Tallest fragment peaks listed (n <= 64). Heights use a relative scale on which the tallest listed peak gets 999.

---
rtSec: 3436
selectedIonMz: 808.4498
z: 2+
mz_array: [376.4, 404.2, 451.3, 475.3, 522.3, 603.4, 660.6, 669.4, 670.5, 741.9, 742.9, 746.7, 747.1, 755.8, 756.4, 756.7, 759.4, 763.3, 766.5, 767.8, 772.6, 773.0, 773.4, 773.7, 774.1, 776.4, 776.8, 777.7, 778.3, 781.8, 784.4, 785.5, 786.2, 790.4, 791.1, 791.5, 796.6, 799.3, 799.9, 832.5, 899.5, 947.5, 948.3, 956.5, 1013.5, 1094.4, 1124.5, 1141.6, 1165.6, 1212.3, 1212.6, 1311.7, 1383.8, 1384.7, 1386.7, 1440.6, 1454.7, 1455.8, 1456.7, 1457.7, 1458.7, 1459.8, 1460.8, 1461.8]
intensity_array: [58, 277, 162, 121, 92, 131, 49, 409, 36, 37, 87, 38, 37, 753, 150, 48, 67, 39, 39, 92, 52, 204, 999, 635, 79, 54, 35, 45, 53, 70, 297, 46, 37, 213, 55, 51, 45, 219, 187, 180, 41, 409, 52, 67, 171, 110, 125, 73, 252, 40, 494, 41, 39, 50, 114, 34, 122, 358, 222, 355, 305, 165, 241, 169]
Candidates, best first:
1. [TMTpro]-VAQGGDDFAK[TMTpro] | 0.99
Mods: a TMTpro tag on the N-terminus and a TMTpro tag on K10
Bond coverage: 9 of 9
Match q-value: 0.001
Source protein: Iron(III) dicitrate transport system, periplasmic iron-binding protein FecB (KY5_2361c, A0A291Q6N9)
Precursor neutral mass: 1614.885 Da
Peptide ends: one end was not made by the enzyme
Annotation: 376.4 is a1; 404.2 is b1; 451.3 is y1; 475.3 is b2; 522.3 is y2; 603.4 is b3; 669.4 is y3; 670.5 is y3 M+1; 766.5 is y4-18; 784.4 is y4; 785.5 is y4 M+1; 799.3 is precursor-18^2; 832.5 is b6; 899.5 is y5; 947.5 is b7; 956.5 is y6; 1013.5 is y7; 1094.4 is b8; 1124.5 is y8-17; 1141.6 is y8; 1165.6 is b9; 1212.6 is y9

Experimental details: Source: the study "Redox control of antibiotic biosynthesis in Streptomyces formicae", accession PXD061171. Taxon: Streptomyces formicae. Sample conditions: material: whole-cell biomass; medium: SFM agar; time: 5 days growth. Protein digestion was performed with trypsin. Fragment spectra were generated by CID and measured on Orbitrap Eclipse. Fragment m/z values are accurate only to about 0.5.